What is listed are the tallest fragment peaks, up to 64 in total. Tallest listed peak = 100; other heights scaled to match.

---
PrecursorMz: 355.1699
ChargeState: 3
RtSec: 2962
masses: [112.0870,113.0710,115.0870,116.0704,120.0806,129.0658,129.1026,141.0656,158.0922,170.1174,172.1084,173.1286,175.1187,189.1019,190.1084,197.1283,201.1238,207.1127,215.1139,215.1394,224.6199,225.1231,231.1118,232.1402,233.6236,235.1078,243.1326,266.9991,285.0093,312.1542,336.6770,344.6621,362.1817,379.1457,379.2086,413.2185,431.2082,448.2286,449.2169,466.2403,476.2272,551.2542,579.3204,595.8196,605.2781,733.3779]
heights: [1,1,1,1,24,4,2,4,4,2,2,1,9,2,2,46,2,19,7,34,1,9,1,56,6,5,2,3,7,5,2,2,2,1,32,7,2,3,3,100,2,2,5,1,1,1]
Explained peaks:
- y1 +R, 175.1187
- y2 +G, 232.1402
- y3 +F, 379.2086
- y3²⁺, 190.1084
- y5 +GD, 551.2542
- y6²⁺ +H, 344.6621
- y8³⁺ +FV, 312.1542
- y1-NH3, 158.0922
- y2-NH3, 215.1139
- y3-NH3, 362.1817
- y4-H2O, 476.2272
- immonium R-NH3, 112.0870
- immonium F, 120.0806
Candidate sequences:
1. EFVHGDFGR (prob. 0.99)
Calculated monoisotopic mass: 1062.4883 Da
Error: -0.4 ppm
Order not fixed by the main ion series: F2-V3, G5-D6

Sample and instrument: Sample source (organism): Mus musculus. Protein digestion was performed with trypsin. Which instrument and fragmentation? Orbitrap Exploris 480 and HCD.